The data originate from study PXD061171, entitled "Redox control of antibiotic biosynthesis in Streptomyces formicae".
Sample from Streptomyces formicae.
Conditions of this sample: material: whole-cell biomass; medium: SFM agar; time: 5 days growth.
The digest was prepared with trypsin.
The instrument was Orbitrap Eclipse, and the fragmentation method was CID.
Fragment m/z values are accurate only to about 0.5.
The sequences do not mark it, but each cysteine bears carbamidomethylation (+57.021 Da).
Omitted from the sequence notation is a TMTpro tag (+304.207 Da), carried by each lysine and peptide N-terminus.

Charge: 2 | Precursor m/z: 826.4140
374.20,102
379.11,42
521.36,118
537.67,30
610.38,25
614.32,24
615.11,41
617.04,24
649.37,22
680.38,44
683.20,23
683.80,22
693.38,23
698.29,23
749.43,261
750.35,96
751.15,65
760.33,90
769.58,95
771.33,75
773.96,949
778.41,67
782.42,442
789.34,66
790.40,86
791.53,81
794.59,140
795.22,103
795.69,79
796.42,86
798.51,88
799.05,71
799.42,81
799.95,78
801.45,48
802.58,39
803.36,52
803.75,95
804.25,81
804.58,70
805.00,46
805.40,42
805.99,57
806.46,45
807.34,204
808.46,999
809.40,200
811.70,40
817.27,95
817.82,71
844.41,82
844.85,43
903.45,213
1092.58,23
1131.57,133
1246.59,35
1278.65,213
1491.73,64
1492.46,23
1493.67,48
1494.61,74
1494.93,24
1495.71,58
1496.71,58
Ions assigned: 374.20 [y4] | 1131.57 [y12] | 1246.59 [y13] | 521.36 [b2] | 749.43 [b4] | 806.46 [b5] | 1092.58 [b8] | 1278.65 [b10] | 614.32 [y7-NH3] | 778.41 [a5] | 903.45 [y10 or b6-NH3] | 817.27 [p-H2O++] | 750.35 [b4 isotope]
Peptide candidates:
* TDLDGNTAADGAAR: 0.90
Mods: only the fixed ones
Formula: C60[13C]7H111N19[15N]2O27
Calculated mass: 1650.8134 Da
Explained intensity: 21%
Cleavages seen: 6 of 13
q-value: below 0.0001
From protein: DUF402 domain-containing protein (KY5_5167c, A0A291QFG8)
Species: Streptomyces formicae
Precursor neutral mass: 1650.813 Da